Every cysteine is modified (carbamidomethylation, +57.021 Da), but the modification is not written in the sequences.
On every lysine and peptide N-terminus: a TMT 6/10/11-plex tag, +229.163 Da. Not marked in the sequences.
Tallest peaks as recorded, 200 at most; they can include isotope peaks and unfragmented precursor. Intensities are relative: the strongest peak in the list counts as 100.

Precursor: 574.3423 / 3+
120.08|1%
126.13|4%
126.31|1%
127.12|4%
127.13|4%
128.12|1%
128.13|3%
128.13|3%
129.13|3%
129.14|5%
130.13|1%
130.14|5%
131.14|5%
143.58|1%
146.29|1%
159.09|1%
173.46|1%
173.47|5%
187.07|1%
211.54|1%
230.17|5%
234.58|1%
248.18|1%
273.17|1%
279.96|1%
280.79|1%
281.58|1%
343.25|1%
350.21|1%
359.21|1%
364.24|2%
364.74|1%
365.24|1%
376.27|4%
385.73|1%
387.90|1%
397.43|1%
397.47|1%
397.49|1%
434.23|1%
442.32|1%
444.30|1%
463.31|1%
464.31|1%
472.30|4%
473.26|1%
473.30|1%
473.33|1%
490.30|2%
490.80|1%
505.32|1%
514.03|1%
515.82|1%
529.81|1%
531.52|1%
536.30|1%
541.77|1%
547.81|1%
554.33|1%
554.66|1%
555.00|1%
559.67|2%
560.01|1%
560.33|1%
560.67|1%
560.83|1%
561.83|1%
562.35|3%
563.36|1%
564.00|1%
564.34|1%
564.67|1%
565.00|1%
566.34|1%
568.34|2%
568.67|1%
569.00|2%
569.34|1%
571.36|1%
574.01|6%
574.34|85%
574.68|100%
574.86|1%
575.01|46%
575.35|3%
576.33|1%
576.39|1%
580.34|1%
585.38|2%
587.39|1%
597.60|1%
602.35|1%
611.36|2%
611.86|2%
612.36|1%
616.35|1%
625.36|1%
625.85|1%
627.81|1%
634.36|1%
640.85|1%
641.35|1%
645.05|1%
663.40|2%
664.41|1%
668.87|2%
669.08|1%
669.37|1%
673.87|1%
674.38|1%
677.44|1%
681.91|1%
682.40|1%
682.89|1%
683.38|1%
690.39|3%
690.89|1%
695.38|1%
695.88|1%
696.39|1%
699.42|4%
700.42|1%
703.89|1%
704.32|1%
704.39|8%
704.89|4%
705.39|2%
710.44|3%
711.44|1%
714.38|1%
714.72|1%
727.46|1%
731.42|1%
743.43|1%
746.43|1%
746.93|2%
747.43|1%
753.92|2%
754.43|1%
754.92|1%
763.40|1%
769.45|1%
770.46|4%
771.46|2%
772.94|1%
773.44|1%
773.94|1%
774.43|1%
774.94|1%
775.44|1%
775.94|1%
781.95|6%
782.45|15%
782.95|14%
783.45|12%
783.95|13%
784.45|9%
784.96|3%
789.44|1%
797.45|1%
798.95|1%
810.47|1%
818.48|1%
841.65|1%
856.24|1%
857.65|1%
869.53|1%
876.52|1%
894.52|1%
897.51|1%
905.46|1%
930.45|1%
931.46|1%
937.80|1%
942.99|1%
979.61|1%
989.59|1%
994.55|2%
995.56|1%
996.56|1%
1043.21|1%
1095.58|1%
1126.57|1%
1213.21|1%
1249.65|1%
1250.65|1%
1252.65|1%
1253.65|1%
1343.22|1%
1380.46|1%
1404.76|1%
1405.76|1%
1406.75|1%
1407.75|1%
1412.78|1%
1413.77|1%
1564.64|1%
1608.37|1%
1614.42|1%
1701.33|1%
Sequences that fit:
#1 EIVRPSFTWK, very strong, 99%
Elemental formula: C76[13C]8H131N17[15N]2O19
Monoisotopic mass: 1720.0078 Da
Mass error: -1.6 ppm
Share of listed intensity explained: 62%
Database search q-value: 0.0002
Protein: RmlD-like substrate binding domain-containing protein (CTHT_0047820, G0SAU5)
Location: 234-243
Identified fragments: [(120.08, "F immonium"), (126.13, "tag reporter"), (127.12, "tag reporter"), (127.13, "tag reporter"), (128.12, "tag reporter"), (128.13, "tag reporter"), (128.13, "tag reporter"), (129.13, "tag reporter"), (129.14, "tag reporter"), (130.13, "tag reporter"), (130.14, "tag reporter"), (131.14, "tag reporter"), (159.09, "W immonium"), (230.17, "whole tag"), (273.17, "y2-NH3²⁺"), (359.21, "b1"), (364.24, "b4²⁺"), (364.74, "b4²⁺ iso1"), (365.24, "b4²⁺ iso2"), (376.27, "y1"), (444.30, "a2"), (472.30, "b2"), (473.30, "b2 iso1"), (529.81, "b7²⁺"), (562.35, "y2"), (563.36, "y2 iso1"), (568.34, "prec-H2O³⁺"), (568.67, "prec-H2O³⁺ iso1"), (569.00, "prec-H2O³⁺ iso2"), (569.34, "prec-H2O³⁺ iso3"), (571.36, "b3"), (574.34, "prec³⁺"), (574.68, "prec³⁺ iso1"), (575.01, "prec³⁺ iso2"), (575.35, "prec³⁺ iso3"), (580.34, "b8²⁺"), (616.35, "y8-H2O²⁺"), (625.36, "y8²⁺"), (663.40, "y3"), (664.41, "y3 iso1"), (681.91, "y9²⁺"), (710.44, "b4-NH3"), (711.44, "b4-NH3 iso1"), (727.46, "b4"), (810.47, "y4"), (894.52, "b6-NH3"), (897.51, "y5"), (994.55, "y6"), (995.56, "y6 iso1"), (996.56, "y6 iso2")]

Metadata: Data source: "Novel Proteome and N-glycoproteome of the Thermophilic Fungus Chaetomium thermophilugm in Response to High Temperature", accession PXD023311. Material from Thermochaetoides thermophila was analysed. Conditions of this sample: strain: CGMCC 3.17990; material: mycelium; medium: CCM medium; time: 3 days growth; temperature: 30, 50 and 55 °C mixed in one TMT set; fraction: 10. The peptides come from proteins digested with trypsin. Spectra were acquired by HCD fragmentation; the instrument was Q Exactive Plus.